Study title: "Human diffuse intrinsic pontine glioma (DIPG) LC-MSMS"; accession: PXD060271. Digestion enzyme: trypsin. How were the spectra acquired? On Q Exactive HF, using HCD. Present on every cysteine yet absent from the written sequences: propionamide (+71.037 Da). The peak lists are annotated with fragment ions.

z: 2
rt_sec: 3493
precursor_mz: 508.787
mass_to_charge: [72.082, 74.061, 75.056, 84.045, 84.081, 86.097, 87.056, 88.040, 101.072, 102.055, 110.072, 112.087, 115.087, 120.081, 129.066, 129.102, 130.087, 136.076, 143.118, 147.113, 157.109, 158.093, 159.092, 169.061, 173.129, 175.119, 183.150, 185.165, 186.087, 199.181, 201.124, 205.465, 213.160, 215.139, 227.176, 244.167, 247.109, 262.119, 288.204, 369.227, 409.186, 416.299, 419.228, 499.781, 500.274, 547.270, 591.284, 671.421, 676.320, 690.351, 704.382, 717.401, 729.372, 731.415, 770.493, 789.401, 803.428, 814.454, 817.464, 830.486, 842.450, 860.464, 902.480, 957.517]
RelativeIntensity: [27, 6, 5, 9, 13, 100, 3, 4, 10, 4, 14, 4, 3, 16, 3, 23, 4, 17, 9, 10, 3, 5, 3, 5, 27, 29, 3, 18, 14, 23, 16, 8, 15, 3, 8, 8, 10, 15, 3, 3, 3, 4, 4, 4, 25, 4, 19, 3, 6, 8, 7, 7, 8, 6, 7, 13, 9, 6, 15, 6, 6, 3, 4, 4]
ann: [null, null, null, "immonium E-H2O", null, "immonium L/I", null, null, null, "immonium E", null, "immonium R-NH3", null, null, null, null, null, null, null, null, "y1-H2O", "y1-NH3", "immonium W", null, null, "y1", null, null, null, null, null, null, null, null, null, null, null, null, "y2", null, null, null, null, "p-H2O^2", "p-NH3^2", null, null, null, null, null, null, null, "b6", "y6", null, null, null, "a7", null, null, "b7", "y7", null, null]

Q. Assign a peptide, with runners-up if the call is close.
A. RELSGWLR
P(correct): 90%

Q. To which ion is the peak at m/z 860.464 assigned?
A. Peak m/z 860.464 -> y7: the last 7 residues (ELSGWLR), charge 1+.

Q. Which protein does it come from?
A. Tight junction protein 2 (TJP2, Q9UDY2), residues 13 to 20.